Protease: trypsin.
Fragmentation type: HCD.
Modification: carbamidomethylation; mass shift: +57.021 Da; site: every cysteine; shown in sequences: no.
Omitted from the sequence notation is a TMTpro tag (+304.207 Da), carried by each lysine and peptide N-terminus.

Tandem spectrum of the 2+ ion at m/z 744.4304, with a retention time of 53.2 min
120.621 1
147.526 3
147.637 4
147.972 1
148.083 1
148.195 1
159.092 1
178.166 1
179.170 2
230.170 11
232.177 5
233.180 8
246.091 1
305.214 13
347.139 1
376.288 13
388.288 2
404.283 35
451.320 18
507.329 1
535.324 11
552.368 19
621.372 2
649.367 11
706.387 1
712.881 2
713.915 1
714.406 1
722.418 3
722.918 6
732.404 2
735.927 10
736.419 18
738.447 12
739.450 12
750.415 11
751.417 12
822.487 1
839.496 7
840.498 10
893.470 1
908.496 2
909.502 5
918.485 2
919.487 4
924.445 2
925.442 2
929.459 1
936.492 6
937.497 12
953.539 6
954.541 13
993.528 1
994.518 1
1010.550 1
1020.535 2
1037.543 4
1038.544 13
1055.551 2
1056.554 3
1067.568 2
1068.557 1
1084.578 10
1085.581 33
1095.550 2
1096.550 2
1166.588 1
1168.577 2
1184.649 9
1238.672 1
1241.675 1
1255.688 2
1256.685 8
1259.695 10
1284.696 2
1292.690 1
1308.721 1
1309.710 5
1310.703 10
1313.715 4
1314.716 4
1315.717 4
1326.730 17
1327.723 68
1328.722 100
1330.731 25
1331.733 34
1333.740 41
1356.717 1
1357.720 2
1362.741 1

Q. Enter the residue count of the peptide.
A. It has 7 residues.

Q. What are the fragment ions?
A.
y(1) +K	451.32
y(2) +T	552.37
y(3) +W	738.45
y(4) +T	839.50
y(5) +N	953.54
y(6) +M	1084.58
b(1) +V	404.28
b(2) +M	535.32
b(3) +N	649.37
b(4) +T	750.42
b(5) +W	936.49
b(6) +T	1037.54
b(4)-H2O	732.40
b(5)-H2O	918.49
a(1)	376.29
a(2)	507.33
a(3)	621.37
a(4)	722.42
a(5)	908.50
internal MNT	347.14
W immonium	159.09
whole tag	305.21

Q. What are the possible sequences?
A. VMNTWTK, probability 99%

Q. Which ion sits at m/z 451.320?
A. Assignment for m/z 451.320: y(1), i.e. the last residue (K), charge 1+.

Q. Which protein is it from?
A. Puromycin-sensitive aminopeptidase (Npepps, Q11011), residues 494 to 500.

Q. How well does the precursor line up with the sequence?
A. Calculation gives m/z 744.4304, hence an error of 0.0 ppm.

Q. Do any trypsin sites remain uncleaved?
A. Missed cleavages: none.